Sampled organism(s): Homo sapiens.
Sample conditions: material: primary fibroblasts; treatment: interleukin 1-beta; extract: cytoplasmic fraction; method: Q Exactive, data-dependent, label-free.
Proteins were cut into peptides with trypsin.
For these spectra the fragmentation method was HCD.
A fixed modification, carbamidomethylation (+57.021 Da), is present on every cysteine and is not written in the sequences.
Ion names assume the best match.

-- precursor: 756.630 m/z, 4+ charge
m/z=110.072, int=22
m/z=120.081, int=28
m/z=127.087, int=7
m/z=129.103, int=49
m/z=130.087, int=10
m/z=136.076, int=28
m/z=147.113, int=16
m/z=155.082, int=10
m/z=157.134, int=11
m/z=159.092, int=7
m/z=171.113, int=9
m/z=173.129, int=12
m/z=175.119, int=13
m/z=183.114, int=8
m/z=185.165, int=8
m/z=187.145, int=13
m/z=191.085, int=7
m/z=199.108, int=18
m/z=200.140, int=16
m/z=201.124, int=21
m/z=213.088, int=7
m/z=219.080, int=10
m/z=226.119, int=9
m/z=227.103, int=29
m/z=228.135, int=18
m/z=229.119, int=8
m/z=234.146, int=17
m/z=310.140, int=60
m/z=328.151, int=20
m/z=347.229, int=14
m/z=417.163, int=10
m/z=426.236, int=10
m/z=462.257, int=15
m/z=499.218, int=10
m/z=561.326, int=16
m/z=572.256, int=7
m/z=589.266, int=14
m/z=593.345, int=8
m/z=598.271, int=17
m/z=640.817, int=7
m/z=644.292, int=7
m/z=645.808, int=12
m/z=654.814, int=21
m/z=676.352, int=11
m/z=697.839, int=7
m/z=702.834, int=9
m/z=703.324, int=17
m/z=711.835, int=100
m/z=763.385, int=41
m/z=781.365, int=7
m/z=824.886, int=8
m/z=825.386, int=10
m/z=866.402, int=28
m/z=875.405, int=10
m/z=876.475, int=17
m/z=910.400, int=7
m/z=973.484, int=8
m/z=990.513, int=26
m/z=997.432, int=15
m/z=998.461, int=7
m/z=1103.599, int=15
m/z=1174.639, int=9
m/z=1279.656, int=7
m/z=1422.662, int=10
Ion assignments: 711.835 (b(13)(2+)) | 310.140 (internal PET-H2O) | 129.103 (y(1)-H2O) | 763.385 (y(7)) | 227.103 (internal PE) | 866.402 (b(16)-H2O(2+)) | 990.513 (y(9)) | 110.072 (immonium H) | 654.814 (b(12)(2+)) | 201.124 (internal TV) | 328.151 (internal PET) | 228.135 (internal LN) | 199.108 (internal PT) | 876.475 (y(8)) | 703.324 (b(13)-NH3(2+)) | 234.146 (y(2)) | 598.271 (b(11)(2+)) | 147.113 (y(1)) | 200.140 (internal LN-CO) | 561.326 (y(5)) | 997.432 (b(9)) | 462.257 (y(4)) | 1103.599 (y(10)) | 589.266 (b(11)-H2O(2+)) | 347.229 (y(3)) | 645.808 (b(12)-H2O(2+)) | 173.129 (internal TV-CO) | 676.352 (y(6)) | 825.386 (b(15)(2+) isotope) | 417.163 (internal SDVD) | 426.236 (internal PTLN) | 130.087 (y(1)-NH3) | 1422.662 (b(13)) | 499.218 (b(9)(2+)) | 875.405 (b(16)(2+)) | 1174.639 (y(11)) | 171.113 (internal VA) | 702.834 (b(13)-H2O(2+)) | 183.114 (internal TV-H2O) | 824.886 (b(15)(2+)) | 973.484 (y(9)-NH3) | 229.119 (internal DL) | 781.365 (b(7)) | 910.400 (b(8))
Call: KENQGSHESPTLNPETVAINLSDVDLSK picked at isotope +1 (90%)
Mods: none | Intensity explained: 80% | Cleavages seen: 19 of 27 | Source protein: Tumor necrosis factor receptor superfamily member 6 (FAS, P25445) | Protein positions: 204-231